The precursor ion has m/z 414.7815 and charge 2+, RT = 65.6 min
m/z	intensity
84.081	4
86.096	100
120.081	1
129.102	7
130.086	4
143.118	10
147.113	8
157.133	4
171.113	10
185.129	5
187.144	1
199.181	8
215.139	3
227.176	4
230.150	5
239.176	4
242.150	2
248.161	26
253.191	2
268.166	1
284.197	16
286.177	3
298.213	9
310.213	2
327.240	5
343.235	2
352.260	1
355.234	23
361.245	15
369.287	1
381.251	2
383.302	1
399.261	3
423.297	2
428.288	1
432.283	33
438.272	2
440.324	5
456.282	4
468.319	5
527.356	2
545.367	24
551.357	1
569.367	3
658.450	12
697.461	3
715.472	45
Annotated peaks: y1 +K 147.113 | y2 +T 248.161 | y3 +L 361.245 | y4 +A 432.283 | y5 +I 545.367 | y6 +L 658.450 | y7 +G 715.472 | b2 +LG 171.113 | b3 +L 284.197 | b5 +IA 468.319 | y1-H2O 129.102 | y1-NH3 130.086 | y2-H2O 230.150 | y3-H2O 343.235 | y5-H2O 527.356 | y7-H2O 697.461 | a2 143.118 | a5 440.324 | int IA-CO 157.133 | int IA 185.129 | int LT-CO 187.144 | int LI-CO 199.181 | int LT 215.139 | int LI 227.176 | int ALT-H2O 268.166 | int ALT 286.177 | int LIA 298.213 | int GLIA 355.234 | int IALT 399.261 | immonium K-NH3 84.081 | immonium L/I 86.096
Rank 1: LGLIALTK, very high
Formula: C39H73N9O10
Calculated monoisotopic mass: 827.5480 Da
Precursor error: +0.5 ppm
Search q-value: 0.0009
Organism: Pisum sativum
Order taken from the database: none

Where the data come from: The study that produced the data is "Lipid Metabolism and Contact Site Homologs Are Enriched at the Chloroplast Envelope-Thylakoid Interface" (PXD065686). The sample was obtained from Lathyrus oleraceus. The study asks how lipids move from the chloroplast envelope to the thylakoid membrane, testing for direct membrane contacts. Pea chloroplast membranes were split into inner envelope and thylakoid fractions and then separated on continuous sucrose gradients. Serial gradient fractions were profiled by proteomics to find proteins enriched in an intermediate-density membrane population. The sample: material: chloroplast membrane fraction; extract: sucrose gradient membrane fraction, in-gel tryptic digest. Digested with trypsin. Instrument for these spectra: Orbitrap Eclipse.